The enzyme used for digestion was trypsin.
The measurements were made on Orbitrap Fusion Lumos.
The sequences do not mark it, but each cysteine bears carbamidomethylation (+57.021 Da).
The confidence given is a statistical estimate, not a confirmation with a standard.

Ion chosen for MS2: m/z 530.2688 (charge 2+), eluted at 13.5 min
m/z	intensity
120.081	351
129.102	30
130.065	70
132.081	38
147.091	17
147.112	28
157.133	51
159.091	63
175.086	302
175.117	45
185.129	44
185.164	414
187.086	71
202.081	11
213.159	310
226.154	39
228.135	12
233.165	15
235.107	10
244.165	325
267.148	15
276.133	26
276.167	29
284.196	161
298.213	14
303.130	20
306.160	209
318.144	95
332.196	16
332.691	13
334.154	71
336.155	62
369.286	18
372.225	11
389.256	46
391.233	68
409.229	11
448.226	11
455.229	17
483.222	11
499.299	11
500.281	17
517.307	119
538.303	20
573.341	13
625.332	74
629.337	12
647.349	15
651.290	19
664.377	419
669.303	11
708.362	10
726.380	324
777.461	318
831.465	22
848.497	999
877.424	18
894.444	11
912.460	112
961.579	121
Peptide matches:
1. FWTSFFPK (0.99)
Mods: none; Elemental formula: C56H70N10O11; Calculated mass: 1058.5226 Da; Mass error: +0.5 ppm; Bond coverage: 7 of 7; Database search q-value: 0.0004; Order taken from the database: none
Peak labels:
147.112  y1
244.165  y2
391.233  y3
538.303  y4
625.332  y5
726.380  y6
912.460  y7
334.154  b2
669.303  b5
129.102  y1-H2O
226.154  y2-H2O
894.444  y7-H2O
651.290  b5-H2O
306.160  a2
318.144  TSF-H2O internal
336.155  TSF internal
483.222  TSFF internal
120.081  imm. F
159.091  imm. W
Apparently also in the isolation window: VLALFQLTR (2+), giving y1 175.117, b2 213.159, y2 276.167, b3 284.196, y4 517.307, y5 664.377, y6 777.461, y7 848.497, y8 961.579